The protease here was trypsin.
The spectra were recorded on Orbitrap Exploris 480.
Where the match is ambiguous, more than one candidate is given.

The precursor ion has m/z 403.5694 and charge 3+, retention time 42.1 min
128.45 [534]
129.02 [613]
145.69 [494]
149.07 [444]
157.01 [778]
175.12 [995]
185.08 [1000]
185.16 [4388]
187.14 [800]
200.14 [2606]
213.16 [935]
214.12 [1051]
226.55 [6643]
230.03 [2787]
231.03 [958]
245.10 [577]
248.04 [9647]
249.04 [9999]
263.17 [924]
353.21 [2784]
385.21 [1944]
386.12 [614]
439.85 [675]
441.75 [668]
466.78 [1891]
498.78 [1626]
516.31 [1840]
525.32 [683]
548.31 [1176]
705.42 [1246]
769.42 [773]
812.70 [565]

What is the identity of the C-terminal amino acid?
It is arginine (R).

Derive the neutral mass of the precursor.
It comes to 1207.686 Da, via (m/z − 1.00728) × 3.

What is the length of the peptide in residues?
Residue count: 10.

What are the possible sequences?
IVNIPM[+15.9949]PPRR - 99%

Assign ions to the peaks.
175.12 -> y1, 185.16 -> a2, 213.16 -> b2, 263.17 -> y4++, 353.21 -> y6-CH4SO++, 385.21 -> y6++, 441.75 -> y7++, 466.78 -> y8-CH4SO++, 498.78 -> y8++, 516.31 -> y9-CH4SO++, 525.32 -> y4, 548.31 -> y9++, 705.42 -> y6-CH4SO, 769.42 -> y6

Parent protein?
ABC transporter substrate-binding protein (ENT78_10490, A0A7V4KFC6, Fervidobacterium pennivorans), residues 37 to 46 (shared; other genes: 2).

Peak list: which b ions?
b2.

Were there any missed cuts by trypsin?
Missed cleavages: 1; C-terminal to R9.